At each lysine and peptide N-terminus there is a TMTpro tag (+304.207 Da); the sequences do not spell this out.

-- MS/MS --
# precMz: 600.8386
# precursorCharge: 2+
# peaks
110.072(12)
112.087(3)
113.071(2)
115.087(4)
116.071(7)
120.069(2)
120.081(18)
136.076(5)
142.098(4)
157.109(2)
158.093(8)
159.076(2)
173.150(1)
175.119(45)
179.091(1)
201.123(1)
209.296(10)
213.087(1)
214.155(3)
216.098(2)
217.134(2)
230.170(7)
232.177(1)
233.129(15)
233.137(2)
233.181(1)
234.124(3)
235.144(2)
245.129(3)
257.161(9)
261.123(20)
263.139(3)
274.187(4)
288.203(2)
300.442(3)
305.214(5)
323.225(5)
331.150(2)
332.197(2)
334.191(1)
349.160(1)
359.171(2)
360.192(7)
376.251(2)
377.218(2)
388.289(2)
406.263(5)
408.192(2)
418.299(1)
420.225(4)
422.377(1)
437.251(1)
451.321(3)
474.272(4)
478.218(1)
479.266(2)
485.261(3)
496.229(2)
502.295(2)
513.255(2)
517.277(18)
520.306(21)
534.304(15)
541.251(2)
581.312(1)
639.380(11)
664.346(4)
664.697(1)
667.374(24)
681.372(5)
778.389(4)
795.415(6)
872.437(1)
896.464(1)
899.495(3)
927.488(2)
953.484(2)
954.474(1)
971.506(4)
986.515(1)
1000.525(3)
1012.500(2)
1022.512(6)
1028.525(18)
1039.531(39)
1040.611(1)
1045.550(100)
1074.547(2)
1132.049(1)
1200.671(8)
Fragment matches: 175.119 y1; 274.187 y2; 437.251 y3; 534.304 y4; 681.372 y5; 795.415 y6; 406.263 b1; 520.306 b2; 667.374 b3; 927.488 b5; 157.109 y1-H2O; 158.093 y1-NH3; 257.161 y2-NH3; 420.225 y3-NH3; 517.277 y4-NH3; 664.346 y5-NH3; 778.389 y6-NH3; 502.295 b2-H2O; 639.380 a3; 899.495 a5; 1200.671 precursor; 359.171 int NFP; 360.192 int PYV; 408.192 int FPY; 112.087 Imm-R-NH3; 120.081 Imm-F; 136.076 Imm-Y; 305.214 tag ion
Interpretation: TNFPYVR [confident]
PTMs: only the fixed ones; Calculated mass: 1199.6623 Da; Error: +0.2 ppm; Source protein: Collagen alpha-3(VI) chain (COL6A3, P12111); Residues: 653-659; Organism: Homo sapiens; Observed mass: 1199.663 Da

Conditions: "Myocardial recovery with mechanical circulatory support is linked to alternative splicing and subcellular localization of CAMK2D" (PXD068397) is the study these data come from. Source organism: Homo sapiens. Protease for the digest: trypsin. MS used: Q Exactive HF-X. The peak lists were processed by MaxQuant, which moves fragments of known charge to their 1+ m/z.